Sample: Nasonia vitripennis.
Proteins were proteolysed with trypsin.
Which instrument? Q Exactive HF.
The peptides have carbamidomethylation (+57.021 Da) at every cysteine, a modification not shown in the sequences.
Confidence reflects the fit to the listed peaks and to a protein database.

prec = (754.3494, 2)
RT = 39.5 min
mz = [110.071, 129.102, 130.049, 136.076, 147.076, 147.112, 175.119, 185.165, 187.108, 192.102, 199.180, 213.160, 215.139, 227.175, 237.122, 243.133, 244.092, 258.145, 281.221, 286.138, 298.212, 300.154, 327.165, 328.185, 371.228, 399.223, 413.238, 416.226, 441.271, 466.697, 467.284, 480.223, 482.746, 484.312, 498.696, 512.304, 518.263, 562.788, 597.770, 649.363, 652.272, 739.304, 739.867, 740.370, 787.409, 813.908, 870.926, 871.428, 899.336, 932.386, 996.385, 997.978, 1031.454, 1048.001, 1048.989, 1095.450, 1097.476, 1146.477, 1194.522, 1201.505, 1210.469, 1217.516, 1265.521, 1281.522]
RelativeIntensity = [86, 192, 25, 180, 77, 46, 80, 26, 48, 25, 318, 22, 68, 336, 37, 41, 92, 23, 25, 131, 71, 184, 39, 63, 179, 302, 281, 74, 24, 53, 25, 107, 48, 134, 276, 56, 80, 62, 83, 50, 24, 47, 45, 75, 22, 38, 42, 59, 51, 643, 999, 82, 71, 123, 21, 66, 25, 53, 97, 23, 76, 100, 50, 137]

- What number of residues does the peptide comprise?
  Number of residues: 14.

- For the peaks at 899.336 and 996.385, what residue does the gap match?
  The gap equals 97.049 and corresponds to proline (P), which has a residue mass of 97.053.

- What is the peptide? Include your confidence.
  #1 ILADVPCSGDGTM[Oxidation]R: firm

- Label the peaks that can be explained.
  175.12 (y1), 199.18 (a2), 227.18 (b2), 286.14 (ADV internal), 298.21 (b3), 300.15 (LAD internal), 399.22 (LADV internal), 413.24 (b4), 416.23 (y4-CH4SO), 466.70 (y9-CH4SO++), 480.22 (y4), 484.31 (a5), 498.70 (y9++), 512.30 (b5), 652.27 (y6), 739.30 (y7), 899.34 (y8), 932.39 (y9-CH4SO), 996.39 (y9), 1031.45 (y10-CH4SO), 1095.45 (y10), 1146.48 (y11-CH4SO), 1210.47 (y11), 1217.52 (y12-CH4SO), 1281.52 (y12)

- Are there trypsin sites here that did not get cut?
  Zero.